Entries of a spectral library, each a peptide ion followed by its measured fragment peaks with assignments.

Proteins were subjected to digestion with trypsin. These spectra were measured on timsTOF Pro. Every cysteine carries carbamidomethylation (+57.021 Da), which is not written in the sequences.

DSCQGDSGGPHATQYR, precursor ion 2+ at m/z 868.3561
492.694	1	?
537.255	2	y10^2+
537.757	3	?
567.290	4	y4
590.712	1	?
595.270	2	?
623.289	2	y12^2+
638.325	4	y5
674.700	1	?
678.809	2	y13-17^2+
687.815	1	?
688.644	1	?
695.270	1	?
744.758	1	?
757.852	2	?
785.760	1	?
791.323	2	?
798.328	3	?
805.818	2	?
808.580	1	?
810.846	2	y15^2+
839.818	1	?
842.582	1	?
847.334	2	?
850.894	1	?
858.840	6	?
860.868	1	?
864.283	1	b9
872.430	3	y7
929.445	1	y8
930.452	2	?
986.475	4	y9
1073.511	5	y10
1245.538	1	y12
1373.611	1	y13
1533.654	4	y14
1718.684	8	?
1733.794	4	?
1735.702	100	precursor
ID confidence: 99%

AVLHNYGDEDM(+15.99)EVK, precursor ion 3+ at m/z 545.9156
232.124	21	?
234.120	53	?
246.179	21	y2
269.999	21	?
280.098	20	?
358.216	21	?
365.194	87	internal LHN
375.130	24	?
376.232	20	?
393.511	26	?
415.111	26	?
424.112	33	?
464.261	26	internal VLHN
473.288	24	?
486.734	31	?
500.182	27	?
500.259	22	?
517.718	20	?
535.294	28	b5
537.102	21	?
540.189	29	?
573.287	64	y5-64
587.215	27	?
596.735	21	?
612.341	24	?
637.282	42	y5
637.300	28	?
646.265	27	?
668.762	21	?
676.776	39	y11^2+
755.376	39	b7
799.353	30	?
817.350	34	y7-64
870.414	42	b8
874.372	100	y8-64
876.390	27	?
881.350	50	y7
918.356	21	?
1401.625	41	y12-64
1465.626	61	y12
ID confidence: 99%

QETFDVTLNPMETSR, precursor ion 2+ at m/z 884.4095
248.157	7	?
359.151	14	b3
364.149	9	internal TFD
420.208	15	?
492.240	6	y4
586.212	6	?
603.224	23	?
623.284	6	y5
663.306	17	?
674.298	11	?
692.331	7	?
696.311	6	?
702.288	13	?
705.844	6	?
720.330	88	b6
749.343	40	?
786.331	16	?
792.260	8	?
804.344	11	b7-17
821.363	6	b7
834.375	59	y7
853.883	6	?
862.450	6	?
863.426	15	?
866.883	12	?
898.403	6	?
905.359	5	?
916.438	9	b8-18
947.459	23	y8
976.508	7	?
1018.426	8	?
1030.478	6	b9-18
1048.510	58	b9
1147.578	11	y10
1262.599	17	y11
1348.588	9	?
1678.749	8	?
1749.808	100	?
1767.778	86	?
1767.801	44	?
ID confidence: 99%

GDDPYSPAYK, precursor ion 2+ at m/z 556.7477
271.107	8	?
310.173	9	y2
316.186	9	?
322.182	7	?
332.156	8	internal PAY
339.127	8	?
348.094	12	?
348.161	10	?
351.174	6	?
383.241	8	?
391.194	7	?
413.207	12	y7^2+
420.172	8	?
427.163	9	?
429.223	6	?
441.095	7	?
453.176	7	?
460.263	6	?
478.263	100	y4
493.245	7	?
503.249	8	?
511.222	9	?
530.186	7	b5-18
538.194	6	?
565.295	37	y5
577.349	6	?
578.784	8	?
590.216	7	?
609.275	14	?
619.301	7	?
624.278	7	?
651.313	8	?
674.239	8	?
728.360	28	y6
741.428	6	?
779.420	9	?
786.358	6	?
801.345	6	?
825.415	34	y7
825.437	7	?
ID confidence: 99%